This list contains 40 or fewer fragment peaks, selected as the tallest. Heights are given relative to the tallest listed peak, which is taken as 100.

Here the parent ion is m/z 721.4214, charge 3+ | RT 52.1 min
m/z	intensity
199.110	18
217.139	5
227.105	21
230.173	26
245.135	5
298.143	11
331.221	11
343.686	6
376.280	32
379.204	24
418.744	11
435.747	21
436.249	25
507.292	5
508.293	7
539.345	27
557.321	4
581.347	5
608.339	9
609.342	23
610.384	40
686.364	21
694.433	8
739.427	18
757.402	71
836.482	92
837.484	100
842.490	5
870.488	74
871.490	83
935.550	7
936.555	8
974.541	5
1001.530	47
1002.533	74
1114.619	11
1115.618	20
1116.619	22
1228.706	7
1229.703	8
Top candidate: (tmt)-TPEEALMILVPEAYK(tmt)
Reliability: 0.99
Mods: a TMT 6/10/11-plex tag on the N-terminus and a TMT 6/10/11-plex tag on K15
Chemical formula: C94[13C]8H166N18[15N]2O28S
Precursor error: +14.5 ppm
Cleavages seen: 13 of 14
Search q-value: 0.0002
Neutral mass: 2161.242 Da
Order not shown by the fragments: P2-E3
Matched peaks: {"PE-CO internal": 199.110, "LM-CO internal": 217.139, "PE internal": 227.105, "whole tag": 230.173, "LM internal": 245.135, "PEA internal": 298.143, "b1": 331.221, "y1": 376.280, "y5++": 418.744, "y2": 539.345, "b3": 557.321, "y3": 610.384, "b4": 686.364, "y4": 739.427, "b5": 757.402, "y5": 836.482, "a6": 842.490, "b6": 870.488, "y6": 935.550, "y6 M+1": 936.555, "b7": 1001.530, "b8": 1114.619}

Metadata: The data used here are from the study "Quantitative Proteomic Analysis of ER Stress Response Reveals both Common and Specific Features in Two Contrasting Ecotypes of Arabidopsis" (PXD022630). Species sampled: Arabidopsis thaliana. Conditions of this sample: material: whole seedlings. Proteolytic enzyme: trypsin. Instrument: Q Exactive; fragmentation: HCD.